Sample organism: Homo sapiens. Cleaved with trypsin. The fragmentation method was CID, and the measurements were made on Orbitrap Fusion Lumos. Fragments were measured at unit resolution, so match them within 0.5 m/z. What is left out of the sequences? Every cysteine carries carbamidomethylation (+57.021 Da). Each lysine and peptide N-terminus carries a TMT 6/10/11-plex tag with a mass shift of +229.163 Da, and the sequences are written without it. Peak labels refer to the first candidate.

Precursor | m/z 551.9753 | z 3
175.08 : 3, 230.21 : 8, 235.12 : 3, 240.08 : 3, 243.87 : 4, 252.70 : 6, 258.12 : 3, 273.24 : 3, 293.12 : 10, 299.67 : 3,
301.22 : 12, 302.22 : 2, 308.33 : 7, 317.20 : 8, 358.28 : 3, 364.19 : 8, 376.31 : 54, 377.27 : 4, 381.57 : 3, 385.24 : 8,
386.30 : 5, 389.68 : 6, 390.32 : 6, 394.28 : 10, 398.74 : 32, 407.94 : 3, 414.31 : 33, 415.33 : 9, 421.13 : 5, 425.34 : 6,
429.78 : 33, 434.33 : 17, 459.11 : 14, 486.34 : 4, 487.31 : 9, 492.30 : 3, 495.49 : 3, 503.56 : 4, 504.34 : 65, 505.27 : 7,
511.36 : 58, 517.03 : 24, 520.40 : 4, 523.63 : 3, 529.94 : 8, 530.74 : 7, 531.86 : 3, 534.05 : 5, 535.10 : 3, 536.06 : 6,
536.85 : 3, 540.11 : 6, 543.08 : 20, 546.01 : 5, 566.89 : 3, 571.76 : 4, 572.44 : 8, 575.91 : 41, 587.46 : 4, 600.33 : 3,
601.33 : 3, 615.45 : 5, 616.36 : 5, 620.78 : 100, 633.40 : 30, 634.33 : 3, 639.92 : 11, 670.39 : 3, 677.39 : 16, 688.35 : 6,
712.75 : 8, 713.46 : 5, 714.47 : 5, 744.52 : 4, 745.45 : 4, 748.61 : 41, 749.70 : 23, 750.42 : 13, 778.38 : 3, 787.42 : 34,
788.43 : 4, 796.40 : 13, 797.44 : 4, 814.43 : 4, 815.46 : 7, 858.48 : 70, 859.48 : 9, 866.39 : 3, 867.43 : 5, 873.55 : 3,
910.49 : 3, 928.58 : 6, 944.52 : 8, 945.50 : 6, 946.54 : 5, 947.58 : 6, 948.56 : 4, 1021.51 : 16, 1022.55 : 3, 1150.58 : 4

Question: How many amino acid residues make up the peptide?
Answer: 10 residues in total.

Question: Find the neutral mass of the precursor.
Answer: 1652.904 Da, the result of (m/z minus 1.00728) times 3.

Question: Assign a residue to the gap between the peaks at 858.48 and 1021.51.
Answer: A residue mass of 163.06, that of tyrosine (Y), matches the observed gap of 163.03.

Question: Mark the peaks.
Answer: {"376.31": "y1 +K", "504.34": "y2 +Q", "633.40": "y3 +E", "796.40": "y4 +Y", "398.74": "y4(2+)", "867.43": "y5 +A", "434.33": "y5(2+)", "587.46": "b3 +LDE", "688.35": "b4 +T", "787.42": "b5 +V", "394.28": "b5(2+)", "858.48": "b6 +A", "429.78": "b6(2+)", "1021.51": "b7 +Y", "511.36": "b7(2+)", "1150.58": "b8 +E", "575.91": "b8(2+)", "639.92": "b9(2+) +Q", "358.28": "y1-H2O", "486.34": "y2-H2O", "487.31": "y2-NH3", "616.36": "y3-NH3", "670.39": "b4-H2O", "385.24": "b5-H2O(2+)", "377.27": "y1 isotope", "505.27": "y2 isotope", "634.33": "y3 isotope", "788.43": "b5 isotope", "797.44": "y4 isotope", "859.48": "b6 isotope", "1022.55": "b7 isotope"}

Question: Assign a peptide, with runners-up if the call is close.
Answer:
  LDETVAYEQK (secure, 99%)

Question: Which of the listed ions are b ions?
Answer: b3, b4, b5, b6, b7, b8 and b9.

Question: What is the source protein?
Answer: Rho GTPase-activating protein 25 (ARHGAP25, P42331), residues 161 to 170.

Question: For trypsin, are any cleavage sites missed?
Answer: No missed sites.